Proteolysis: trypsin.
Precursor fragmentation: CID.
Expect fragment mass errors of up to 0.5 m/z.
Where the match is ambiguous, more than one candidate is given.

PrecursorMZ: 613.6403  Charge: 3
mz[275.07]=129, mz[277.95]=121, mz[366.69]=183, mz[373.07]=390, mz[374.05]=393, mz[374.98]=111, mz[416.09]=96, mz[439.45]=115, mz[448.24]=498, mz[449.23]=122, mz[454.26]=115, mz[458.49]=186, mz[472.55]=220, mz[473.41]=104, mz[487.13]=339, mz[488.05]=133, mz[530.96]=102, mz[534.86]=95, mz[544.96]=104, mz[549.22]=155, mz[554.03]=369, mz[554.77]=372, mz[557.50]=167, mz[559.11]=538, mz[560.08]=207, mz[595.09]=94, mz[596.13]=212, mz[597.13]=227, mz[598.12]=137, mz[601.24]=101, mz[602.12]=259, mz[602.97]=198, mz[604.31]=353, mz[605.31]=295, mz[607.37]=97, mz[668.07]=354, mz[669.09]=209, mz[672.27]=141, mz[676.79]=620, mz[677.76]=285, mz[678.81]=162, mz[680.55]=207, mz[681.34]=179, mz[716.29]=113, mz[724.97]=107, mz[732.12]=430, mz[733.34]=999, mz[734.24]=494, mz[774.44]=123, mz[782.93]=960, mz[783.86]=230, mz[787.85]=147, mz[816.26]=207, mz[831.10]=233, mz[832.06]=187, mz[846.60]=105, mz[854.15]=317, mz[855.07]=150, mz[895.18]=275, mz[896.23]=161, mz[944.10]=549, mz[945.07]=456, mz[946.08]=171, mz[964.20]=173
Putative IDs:
1. TPLM(+15.99)QEDIYNMLVQK (confidence 95%)
Mods: oxidation on M4
Monoisotopic mass: 1837.8954 Da
Precursor error: +2.0 ppm
Explained intensity: 41%
Bonds covered: 7 of 14
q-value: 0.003
Neutral mass: 1837.899 Da
Order taken from the database: T1-D7, N10-M11
Peak labels:
b12²⁺: 733.34
b13²⁺: 782.93
b11²⁺: 676.79
b8: 944.10
y7²⁺: 448.24
y6: 732.12
y3: 374.05
b9²⁺: 554.03
y4: 487.13
y7: 895.18
b7: 831.10
b8²⁺: 472.55
y7+i: 896.23
y4+i: 488.05
y2: 275.07
y3+i: 374.98
b14²⁺: 846.60
b7²⁺: 416.09